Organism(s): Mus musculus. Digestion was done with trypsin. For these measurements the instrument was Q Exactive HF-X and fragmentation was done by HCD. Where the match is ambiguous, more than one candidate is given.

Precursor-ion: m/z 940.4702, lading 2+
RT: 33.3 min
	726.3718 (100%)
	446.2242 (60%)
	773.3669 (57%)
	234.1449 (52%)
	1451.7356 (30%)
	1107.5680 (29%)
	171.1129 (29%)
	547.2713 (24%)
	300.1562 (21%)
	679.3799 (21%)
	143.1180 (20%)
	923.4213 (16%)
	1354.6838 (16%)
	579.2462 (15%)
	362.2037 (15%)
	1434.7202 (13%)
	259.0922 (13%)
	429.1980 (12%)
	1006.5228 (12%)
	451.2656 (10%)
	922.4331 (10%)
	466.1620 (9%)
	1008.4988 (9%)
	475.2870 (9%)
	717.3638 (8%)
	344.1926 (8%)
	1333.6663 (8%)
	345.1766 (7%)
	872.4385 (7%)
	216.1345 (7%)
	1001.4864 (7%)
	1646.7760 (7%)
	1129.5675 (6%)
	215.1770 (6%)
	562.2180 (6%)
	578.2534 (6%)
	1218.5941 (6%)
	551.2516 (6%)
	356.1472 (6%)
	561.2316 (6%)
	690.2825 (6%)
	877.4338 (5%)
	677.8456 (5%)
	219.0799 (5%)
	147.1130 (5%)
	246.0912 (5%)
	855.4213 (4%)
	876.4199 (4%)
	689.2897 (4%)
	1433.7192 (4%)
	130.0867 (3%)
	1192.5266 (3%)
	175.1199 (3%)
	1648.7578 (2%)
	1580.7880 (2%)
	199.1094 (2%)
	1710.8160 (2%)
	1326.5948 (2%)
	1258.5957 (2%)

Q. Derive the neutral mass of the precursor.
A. 1878.926 Da, which is the difference m/z − 1.00728 multiplied by 2.

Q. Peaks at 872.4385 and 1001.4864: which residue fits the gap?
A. For a gap of 129.0479, the match is glutamate (E), with residue mass 129.0426.

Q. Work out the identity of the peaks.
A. y1+ (147.1130) | y2+ (234.1449) | y4+ (446.2242) | y5+ (547.2713) | y7+ (773.3669) | y8+ (872.4385) | y9+ (1001.4864) | y10+ (1129.5675) | y12+ (1354.6838) | y12++ (677.8456) | y13+ (1451.7356) | y13++ (726.3718) | y14+ (1580.7880) | y15++ (855.4213) | b2+ (171.1129) | b3+ (300.1562) | b4+ (429.1980) | b9+ (1008.4988) | b10+ (1107.5680) | b12+ (1333.6663) | b13+ (1434.7202) | b15+ (1646.7760) | y1-NH3+ (130.0867) | y2-H2O+ (216.1345) | y13-H2O+ (1433.7192) | y13-H2O++ (717.3638) | a2+ (143.1180) | internal TP (199.1094) | internal EE (259.0922) | internal EEP (356.1472) | internal PPQK (451.2656) | internal PPQKEV (679.3799)

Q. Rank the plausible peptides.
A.
  AVEEPPQKEVPETPDSK [almost certain, 99%]

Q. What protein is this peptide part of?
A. 17S U2 SnRNP complex component HTATSF1 (Htatsf1, Q8BGC0), residues 97 to 113.

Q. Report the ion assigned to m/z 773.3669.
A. m/z 773.3669 represents y7+, namely the last 7 residues (PETPDSK), charge 1+.

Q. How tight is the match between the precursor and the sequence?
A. With a calculated m/z of 940.4678, the error comes to +2.5 ppm.